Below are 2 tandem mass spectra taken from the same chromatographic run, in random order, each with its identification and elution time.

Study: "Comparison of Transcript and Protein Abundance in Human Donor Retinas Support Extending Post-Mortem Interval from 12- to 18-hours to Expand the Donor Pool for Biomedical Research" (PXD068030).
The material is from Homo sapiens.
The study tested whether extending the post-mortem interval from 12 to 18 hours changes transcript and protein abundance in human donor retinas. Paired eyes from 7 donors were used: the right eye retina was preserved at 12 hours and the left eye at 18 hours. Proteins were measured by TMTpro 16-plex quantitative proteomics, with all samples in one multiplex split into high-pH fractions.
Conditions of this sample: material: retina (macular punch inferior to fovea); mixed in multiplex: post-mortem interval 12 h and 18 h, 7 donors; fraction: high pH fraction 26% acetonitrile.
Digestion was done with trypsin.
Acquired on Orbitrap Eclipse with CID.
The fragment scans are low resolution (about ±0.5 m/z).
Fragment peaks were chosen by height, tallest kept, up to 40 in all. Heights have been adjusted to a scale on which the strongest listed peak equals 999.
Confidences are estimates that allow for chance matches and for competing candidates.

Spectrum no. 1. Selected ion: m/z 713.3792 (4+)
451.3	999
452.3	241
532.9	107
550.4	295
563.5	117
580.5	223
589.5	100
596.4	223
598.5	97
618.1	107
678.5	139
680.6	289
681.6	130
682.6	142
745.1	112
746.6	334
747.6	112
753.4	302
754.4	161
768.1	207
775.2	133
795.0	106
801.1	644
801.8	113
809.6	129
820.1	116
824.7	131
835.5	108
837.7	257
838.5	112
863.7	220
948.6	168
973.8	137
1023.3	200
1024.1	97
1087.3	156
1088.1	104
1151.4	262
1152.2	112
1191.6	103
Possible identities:
  THTQDAVPLTLGQEFSGYVQQVK(tmtpro), probability 0.99
Fragment matches:
* 451.3 = y1
* 452.3 = y1+i
* 532.9 = b10²⁺
* 550.4 = y2
* 563.5 = y7²⁺
* 580.5 = b11-H2O²⁺
* 589.5 = b11²⁺
* 618.1 = b12²⁺
* 678.5 = y3
* 680.6 = y9²⁺
* 745.1 = y10²⁺
* 746.6 = b14²⁺
* 753.4 = b7
* 754.4 = b7+i
* 820.1 = b15²⁺
* 837.7 = y12²⁺
* 863.7 = b16²⁺
* 973.8 = b18²⁺
* 1023.3 = b19²⁺
* 1087.3 = b20²⁺
* 1151.4 = b21²⁺
Retention time: 80.2 min

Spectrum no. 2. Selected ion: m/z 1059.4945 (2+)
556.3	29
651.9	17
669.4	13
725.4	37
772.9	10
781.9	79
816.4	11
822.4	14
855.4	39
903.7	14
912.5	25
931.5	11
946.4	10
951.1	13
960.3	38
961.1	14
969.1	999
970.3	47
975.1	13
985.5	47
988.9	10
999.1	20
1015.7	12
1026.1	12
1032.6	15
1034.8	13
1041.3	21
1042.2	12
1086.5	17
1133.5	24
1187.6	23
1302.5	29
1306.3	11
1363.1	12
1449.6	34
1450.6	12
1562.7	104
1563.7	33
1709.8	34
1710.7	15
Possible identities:
  (tmtpro)-C(cam)NENYTTDFIFNLY, probability 0.99
Fragment matches:
* 556.3 = y4
* 669.4 = y5
* 822.4 = b4
* 985.5 = b5
* 1086.5 = b6
* 1133.5 = y9
* 1187.6 = b7
* 1302.5 = b8
* 1449.6 = b9
* 1450.6 = b9+i
* 1562.7 = b10
* 1563.7 = b10+i
* 1709.8 = b11
* 1710.7 = b11+i
Retention time: 105.1 min